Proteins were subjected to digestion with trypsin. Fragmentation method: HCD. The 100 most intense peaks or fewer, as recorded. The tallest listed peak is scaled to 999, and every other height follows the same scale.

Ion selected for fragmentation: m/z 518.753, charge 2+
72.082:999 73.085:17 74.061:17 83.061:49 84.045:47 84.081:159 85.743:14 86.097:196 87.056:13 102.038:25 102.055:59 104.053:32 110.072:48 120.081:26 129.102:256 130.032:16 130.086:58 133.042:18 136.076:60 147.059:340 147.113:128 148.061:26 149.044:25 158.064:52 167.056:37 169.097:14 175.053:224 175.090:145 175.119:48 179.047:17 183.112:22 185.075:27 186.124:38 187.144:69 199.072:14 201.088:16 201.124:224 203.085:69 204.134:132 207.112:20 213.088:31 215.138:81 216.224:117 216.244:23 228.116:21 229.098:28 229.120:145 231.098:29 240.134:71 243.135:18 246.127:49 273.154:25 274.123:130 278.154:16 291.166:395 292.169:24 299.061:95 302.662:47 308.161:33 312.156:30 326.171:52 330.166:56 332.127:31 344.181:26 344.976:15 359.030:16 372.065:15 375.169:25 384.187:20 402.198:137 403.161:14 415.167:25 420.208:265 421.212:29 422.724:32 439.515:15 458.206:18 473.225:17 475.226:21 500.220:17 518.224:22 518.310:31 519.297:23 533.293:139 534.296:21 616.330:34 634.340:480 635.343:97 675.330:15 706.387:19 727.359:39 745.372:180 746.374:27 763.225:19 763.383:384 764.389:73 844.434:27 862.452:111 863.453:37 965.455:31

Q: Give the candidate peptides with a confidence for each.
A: ACVETIESGK
ID confidence: high, 99%
Other candidates: none

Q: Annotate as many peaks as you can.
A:
ion	m/z
y1	147.113
y2	204.134
y3	291.166
y4	420.208
y5	533.293
y6	634.340
y7	763.383
y8	862.452
y9	965.455
b2	175.053
b3	274.123
b4	403.161
y1-H2O	129.102
y1-NH3	130.086
y2-H2O	186.124
y3-H2O	273.154
y4-H2O	402.198
y6-H2O	616.330
y7-H2O	745.372
y8-H2O	844.434
y8-H2O++	422.724
a2	147.059
a3	246.127
a4	375.169
internal-CV-CO	175.090
internal-TI-CO	187.144
internal-VE-CO	201.124
internal-CV	203.085
internal-ET-H2O	213.088
internal-TI	215.138
internal-VE	229.120
internal-ET	231.098
internal-IE	243.135
internal-VET-H2O	312.156
internal-ETI-H2O	326.171
internal-VET	330.166
internal-CVE	332.127
internal-ETI	344.181
internal-ETIE	473.225
V immonium	72.082
T immonium	74.061
E-H2O immonium	84.045
K-NH3 immonium	84.081
L/I immonium	86.097
E immonium	102.055
V immonium M+1	73.085
a2 M+1	148.061
y3 M+1	292.169
y4 M+1	421.212
y5 M+1	534.296
y6 M+1	635.343
y7-H2O M+1	746.374
y7 M+1	764.389
y8 M+1	863.453

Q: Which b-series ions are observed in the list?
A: b2, b3 and b4.

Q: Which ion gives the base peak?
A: The peak at m/z 72.082 is assigned to V immonium, which represents the immonium ion of valine.